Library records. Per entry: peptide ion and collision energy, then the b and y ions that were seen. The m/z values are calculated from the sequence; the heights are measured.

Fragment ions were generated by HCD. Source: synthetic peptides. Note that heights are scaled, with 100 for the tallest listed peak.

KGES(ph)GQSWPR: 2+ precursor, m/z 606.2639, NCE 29
272.1717;100 = y2
730.3631;70 = y6
1083.4255;53 = y9
545.2831;42 = y4
458.2510;38 = y3
175.1190;30 = y1
940.3560;27 = b8
186.1237;26 = b2
315.1663;26 = b3
897.3615;14 = y7
673.3416;11 = y5
482.1646;8 = b4
667.2447;8 = b6

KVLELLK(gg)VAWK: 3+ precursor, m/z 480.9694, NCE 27
503.2976;100 = y4
583.3813;74 = b5
745.4355;67 = y5
404.2292;58 = y3
696.4655;45 = b6
333.1921;41 = y2
470.2973;33 = b4
147.1128;28 = y1
373.2214;27 = y5++
429.7634;21 = y6++
858.5196;15 = y6
469.8053;11 = b7++
486.3055;9 = y7++
341.2547;7 = b3
607.3688;7 = y9++
938.6033;7 = b7
971.6036;5 = y7
228.1707;4 = b2
252.1525;4 = y4++
647.8977;4 = b10++
1100.6462;4 = y8
519.3395;3 = b8++
554.8581;2 = b9++
656.9030;2 = y10++
1108.7089;2 = b9
1037.6718;1 = b8

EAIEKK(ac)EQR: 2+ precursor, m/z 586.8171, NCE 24
486.7773;100 = y7++
859.4632;87 = y6
730.4206;71 = y5
522.2958;67 = y8++
602.3256;66 = y4
303.1775;63 = y2
201.0870;47 = b2
870.4567;36 = b7
430.2352;31 = y6++
432.2201;27 = y3
314.1711;21 = b3
365.7140;20 = y5++
443.2137;20 = b4
972.5472;19 = y7
175.1190;13 = y1
741.4141;10 = b6
998.5153;6 = b8
571.3086;5 = b5

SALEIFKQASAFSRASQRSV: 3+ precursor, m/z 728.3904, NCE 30
835.4421;100 = y15++
891.9841;47 = y16++
956.5054;42 = y17++
401.2031;37 = b4
697.8604;37 = y13++
761.9079;37 = y14++
272.1605;21 = b3
159.0764;11 = b2
514.2871;11 = b5
633.8311;11 = y12++
1013.0474;11 = y18++
598.3126;5 = y11++

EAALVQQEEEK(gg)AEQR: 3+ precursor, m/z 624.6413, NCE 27
744.3578;100 = y11++
694.8237;45 = y10++
503.2572;35 = y4
1132.5229;28 = y8
745.3951;24 = y5
800.8999;24 = y12++
836.4185;23 = y13++
303.1775;22 = y2
1003.4803;21 = y7
201.0870;18 = b2
272.1241;18 = b3
630.7944;18 = y9++
1260.5815;18 = y9
874.4377;16 = y6
432.2201;15 = y3
175.1190;10 = y1
566.7651;9 = y8++
373.2012;6 = y5++
385.2082;6 = b4
1388.6400;5 = y10
871.9370;4 = y14++

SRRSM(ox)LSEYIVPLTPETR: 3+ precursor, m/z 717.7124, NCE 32
718.3718;100 = b12++
813.4465;32 = y7
276.1666;12 = y2
669.8453;10 = b11++
620.3112;9 = b10++
482.2375;6 = b8++
563.7691;6 = b9++
912.5149;6 = y8
175.1190;5 = y1
407.2269;5 = y7++
938.4853;5 = b16++
502.2620;4 = y4
603.3097;4 = y5
716.3937;3 = y6
825.4376;2 = b14++
1025.5990;2 = y9
1188.6624;2 = y10
244.1404;1 = b2

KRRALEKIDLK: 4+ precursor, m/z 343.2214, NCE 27
441.7852;100 = b7++
260.1969;37 = y2
375.2238;37 = y3
147.1128;35 = y1
377.7378;35 = b6++
370.8962;31 = b9+++
555.8408;28 = b9++
414.5945;24 = y10+++
332.5539;13 = b8+++
244.6576;11 = y4++
488.3079;9 = y4
498.3273;7 = b8++
408.5909;6 = b10+++
221.1559;2 = b3++

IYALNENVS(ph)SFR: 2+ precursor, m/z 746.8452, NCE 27
348.1918;100 = b3
277.1547;84 = b2
1032.4147;63 = y8
1216.5358;61 = y10
1145.4987;36 = y9
576.2178;23 = y4
789.3291;22 = y6
918.3717;16 = y7
690.3032;14 = y11++
409.2194;12 = y3
175.1190;11 = y1
608.7715;9 = y10++
461.2758;8 = b4
516.7109;6 = y8++
573.2530;6 = y9++
575.3188;6 = b5
322.1874;5 = y2
1379.5991;4 = y11
675.2862;3 = y5
704.3614;3 = b6

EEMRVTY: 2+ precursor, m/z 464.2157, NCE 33
182.0812;100 = y1
669.3389;74 = y5
538.2984;29 = y4
283.1288;27 = y2
798.3815;19 = y6
546.2341;14 = b4
259.0925;7 = b2
645.3025;6 = b5

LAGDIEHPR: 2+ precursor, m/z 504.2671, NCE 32
823.4057;100 = y7
894.4428;54 = y8
538.2732;36 = y4
651.3573;33 = y5
272.1717;30 = y2
447.7250;27 = y8++
185.1284;25 = b2
409.2306;24 = y3
412.2065;21 = y7++
766.3842;12 = y6
242.1499;11 = b3
357.1768;9 = b4
175.1190;5 = y1
326.1823;5 = y5++
736.3624;4 = b7

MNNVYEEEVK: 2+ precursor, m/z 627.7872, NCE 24
796.3723;100 = y6
1009.4836;44 = y8
246.0907;33 = b2
360.1336;30 = b3
895.4407;24 = y7
459.2020;23 = b4
633.3090;18 = y5
1123.5266;18 = y9
504.2664;8 = y4
246.1812;7 = y2
147.1128;6 = y1
562.2669;5 = y9++
375.2238;4 = y3
505.2455;4 = y8++
622.2654;2 = b5
1108.4615;2 = b9

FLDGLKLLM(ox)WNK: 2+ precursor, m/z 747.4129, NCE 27
617.3367;100 = y10++
261.1598;83 = b2
559.8232;83 = y9++
1233.6660;78 = y10
948.5335;58 = y7
820.4386;49 = y6
787.4713;44 = b7
673.8787;43 = y11++
447.2350;41 = y3
674.3872;41 = b6
433.2082;40 = b4
707.3545;40 = y5
900.5553;37 = b8
147.1128;35 = y1
594.2704;33 = y4
1118.6390;32 = y9
546.2922;29 = b5
1047.5907;28 = b9
376.1867;23 = b3
1347.7130;16 = b11
1061.6176;12 = y8
474.7704;5 = y7++